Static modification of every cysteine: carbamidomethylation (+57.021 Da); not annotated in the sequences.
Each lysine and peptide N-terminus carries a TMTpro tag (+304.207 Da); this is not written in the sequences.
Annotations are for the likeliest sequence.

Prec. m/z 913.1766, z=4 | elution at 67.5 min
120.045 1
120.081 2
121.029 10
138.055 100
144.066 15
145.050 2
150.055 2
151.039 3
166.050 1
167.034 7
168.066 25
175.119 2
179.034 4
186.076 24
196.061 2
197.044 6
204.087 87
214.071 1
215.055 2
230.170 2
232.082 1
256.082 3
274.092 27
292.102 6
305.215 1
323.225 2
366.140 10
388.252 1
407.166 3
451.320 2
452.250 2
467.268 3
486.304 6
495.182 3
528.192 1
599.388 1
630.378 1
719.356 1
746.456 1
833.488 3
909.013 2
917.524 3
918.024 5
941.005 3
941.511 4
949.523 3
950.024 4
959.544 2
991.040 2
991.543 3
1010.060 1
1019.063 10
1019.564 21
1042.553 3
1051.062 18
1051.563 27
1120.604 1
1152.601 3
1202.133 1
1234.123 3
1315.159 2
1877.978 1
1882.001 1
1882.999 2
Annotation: 175.12 is y_1; 486.30 is y_4; 599.39 is y_5; 746.46 is y_6; 833.49 is y_7; 452.25 is b_1; 1152.60 is b_8; 630.38 is b_3-CH4SO; 138.06 is HexNAc fragment oxonium; 144.07 is HexNAc fragment oxonium; 168.07 is HexNAc-2H2O oxonium; 186.08 is HexNAc-H2O oxonium; 204.09 is HexNAc oxonium; 274.09 is NeuAc-H2O oxonium; 292.10 is NeuAc oxonium; 366.14 is HexHexNAc oxonium; 528.19 is Hex2HexNAc oxonium; 949.52 is Y0^2; 1051.06 is Y1^2; 120.08 is Imm-F; 305.22 is cleaved tag; 950.02 is Y0^2 isotope; 1051.56 is Y1^2 isotope
Peptide: M[Oxidation]IEN[Glycan:HexNAc4Hex4NeuAc1]GSLSFLPTLR
ID confidence: high, 90%
Other contenders: -
Precursor mass error: +6.2 ppm; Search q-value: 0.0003; Observed mass: 3648.677 Da; Order not fixed by the main ion series: I2-L7, P11-L13

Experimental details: The analysed material came from Homo sapiens. Recorded for this sample: material: aortic valve leaflet; extract: guanidine HCl extract, glycopeptide enriched (HILIC-Z); multiplexed groups: control valve, noncalcified and calcified regions of diseased valve, pooled reference. Cleavage enzyme: trypsin. Instrument: Orbitrap Ascend; fragmentation: HCD.